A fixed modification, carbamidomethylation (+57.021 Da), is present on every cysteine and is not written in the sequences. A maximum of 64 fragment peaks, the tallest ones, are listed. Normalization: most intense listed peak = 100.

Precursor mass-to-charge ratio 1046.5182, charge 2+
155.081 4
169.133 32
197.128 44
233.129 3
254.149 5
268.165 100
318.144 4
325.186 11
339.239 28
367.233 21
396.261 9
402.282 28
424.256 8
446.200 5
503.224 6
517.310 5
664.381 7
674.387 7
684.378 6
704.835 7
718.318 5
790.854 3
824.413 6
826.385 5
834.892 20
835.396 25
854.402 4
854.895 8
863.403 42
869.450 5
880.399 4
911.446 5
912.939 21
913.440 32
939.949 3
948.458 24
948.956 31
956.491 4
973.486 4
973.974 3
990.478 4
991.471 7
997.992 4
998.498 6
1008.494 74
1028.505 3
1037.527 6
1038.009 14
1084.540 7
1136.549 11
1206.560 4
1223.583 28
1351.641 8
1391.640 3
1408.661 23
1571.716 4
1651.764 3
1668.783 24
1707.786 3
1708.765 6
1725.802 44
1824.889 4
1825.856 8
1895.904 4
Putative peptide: PVAVGPYGQSQPSCFDRVK (prob. 99%)
Chemical formula: C92H142N26O28S
Calculated mass: 2091.0208 Da
Mass error: +0.5 ppm
Neutral mass: 2091.022 Da
Order taken from the database: R17-K19
Ions assigned: int. GP 155.08, a2 169.13, b2 197.13, int. VGP 254.15, b3 268.17, int. GPY 318.14, int. AVGP 325.19, a4 339.24, b4 367.23, a5 396.26, y3 402.28, b5 424.26, int. PYGQ 446.20, y4 517.31, y5 664.38, b7 684.38, y12^2+ 704.84, y6 824.41, y14-NH3^2+ 826.39, y14^2+ 834.89, y14^2+ iso1 835.40, y15-H2O^2+ 854.40, y15-NH3^2+ 854.90, y15^2+ 863.40, b9 869.45, y7 911.45, y16^2+ 912.94, y16^2+ iso1 913.44, y17-NH3^2+ 939.95, y17^2+ 948.46, y17^2+ iso1 948.96, b10 956.49, y8-H2O 990.48, y8-NH3 991.47, y18^2+ 997.99, y18^2+ iso1 998.50, y8 1008.49, precursor-NH3^2+ 1038.01, b11 1084.54, y9 1136.55, y10-NH3 1206.56, y10 1223.58, y11 1351.64, y12-NH3 1391.64, y12 1408.66, y13 1571.72, y14-NH3 1651.76, y14 1668.78, y15-H2O 1707.79, y15-NH3 1708.77, y15 1725.80, y17 1895.90

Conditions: Conditions of this sample: run type: standard. Fragmentation = HCD. Source: synthetic peptides.